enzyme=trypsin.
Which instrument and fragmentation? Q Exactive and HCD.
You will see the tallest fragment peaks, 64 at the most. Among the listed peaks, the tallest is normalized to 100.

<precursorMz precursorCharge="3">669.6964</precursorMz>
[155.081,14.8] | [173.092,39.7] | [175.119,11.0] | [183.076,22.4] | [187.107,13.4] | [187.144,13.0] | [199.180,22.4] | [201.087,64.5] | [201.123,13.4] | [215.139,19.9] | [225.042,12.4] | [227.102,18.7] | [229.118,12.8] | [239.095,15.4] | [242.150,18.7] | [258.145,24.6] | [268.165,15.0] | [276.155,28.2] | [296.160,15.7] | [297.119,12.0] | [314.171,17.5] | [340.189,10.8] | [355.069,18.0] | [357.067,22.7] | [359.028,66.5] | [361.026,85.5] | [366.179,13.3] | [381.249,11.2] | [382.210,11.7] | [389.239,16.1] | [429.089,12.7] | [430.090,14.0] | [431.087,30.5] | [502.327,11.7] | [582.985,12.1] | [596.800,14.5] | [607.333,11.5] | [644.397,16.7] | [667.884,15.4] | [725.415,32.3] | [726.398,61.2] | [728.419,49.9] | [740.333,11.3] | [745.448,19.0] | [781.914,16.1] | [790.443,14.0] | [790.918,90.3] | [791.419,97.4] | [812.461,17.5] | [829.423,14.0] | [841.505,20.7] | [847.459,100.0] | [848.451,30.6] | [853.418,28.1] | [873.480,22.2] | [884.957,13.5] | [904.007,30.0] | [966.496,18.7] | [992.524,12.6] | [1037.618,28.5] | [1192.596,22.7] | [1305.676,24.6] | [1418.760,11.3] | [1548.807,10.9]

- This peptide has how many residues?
  17 amino acid residues.

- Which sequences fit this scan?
  EAILENRPQDIPELIEK
Est. probability: 99%

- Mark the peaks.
  - 173.092: a2
- 183.076: b2-H2O
- 201.087: b2
- 258.145: y2-H2O
- 276.155: y2
- 296.160: b3-H2O
- 314.171: b3
- 340.189: internal IPE
- 389.239: y3
- 502.327: y4
- 726.398: y12++
- 728.419: y6
- 781.914: y13-H2O++
- 790.918: y13++
- 791.419: y13++ isotope
- 841.505: y7
- 847.459: y14++
- 904.007: y15++

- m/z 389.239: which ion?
  m/z 389.239 corresponds to y3, i.e. the last 3 residues (IEK), charge 1+.

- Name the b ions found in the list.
  b2 and b3.